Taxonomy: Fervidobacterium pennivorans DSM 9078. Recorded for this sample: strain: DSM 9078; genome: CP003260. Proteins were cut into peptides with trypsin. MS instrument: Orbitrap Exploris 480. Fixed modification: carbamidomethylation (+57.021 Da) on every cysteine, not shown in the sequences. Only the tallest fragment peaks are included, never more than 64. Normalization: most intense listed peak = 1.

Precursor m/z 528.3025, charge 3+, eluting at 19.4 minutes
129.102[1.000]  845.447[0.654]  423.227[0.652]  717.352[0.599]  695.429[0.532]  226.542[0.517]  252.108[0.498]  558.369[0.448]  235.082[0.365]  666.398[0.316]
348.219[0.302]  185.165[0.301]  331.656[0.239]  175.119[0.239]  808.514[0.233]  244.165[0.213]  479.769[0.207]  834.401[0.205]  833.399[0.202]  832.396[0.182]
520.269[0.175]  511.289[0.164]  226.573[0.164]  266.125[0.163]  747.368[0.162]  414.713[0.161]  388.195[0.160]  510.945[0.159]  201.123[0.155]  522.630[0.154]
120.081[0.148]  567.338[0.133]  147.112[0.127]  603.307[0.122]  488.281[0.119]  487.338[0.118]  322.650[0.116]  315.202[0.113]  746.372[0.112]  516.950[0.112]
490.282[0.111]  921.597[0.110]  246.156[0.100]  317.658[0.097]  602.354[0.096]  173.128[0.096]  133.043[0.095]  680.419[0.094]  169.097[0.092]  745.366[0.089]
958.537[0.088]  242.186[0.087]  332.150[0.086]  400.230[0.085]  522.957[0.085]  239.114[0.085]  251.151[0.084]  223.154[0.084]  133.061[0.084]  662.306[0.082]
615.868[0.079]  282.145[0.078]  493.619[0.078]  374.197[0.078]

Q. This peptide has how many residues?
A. Length: 14 residues.

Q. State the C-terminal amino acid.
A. Lysine (K).

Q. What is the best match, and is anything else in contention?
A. NHTATHLLHAALRK
Est. probability: 99%

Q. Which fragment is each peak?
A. y1 147.11, y4 487.34, y5 558.37, y6 695.43, y6²⁺ 348.22, y7 808.51, y8 921.60, y11²⁺ 615.87, y12²⁺ 666.40, b2 252.11, b6 662.31, b6²⁺ 331.66, b7²⁺ 388.20, y1-H2O 129.10, b2-NH3 235.08, b6-H2O²⁺ 322.65, prec-NH3³⁺ 522.63

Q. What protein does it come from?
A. Alanine--tRNA ligase (alaS, H9U9P0), residues 557 to 570.

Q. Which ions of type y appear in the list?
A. y1, y4, y5, y6, y7, y8, y11 and y12.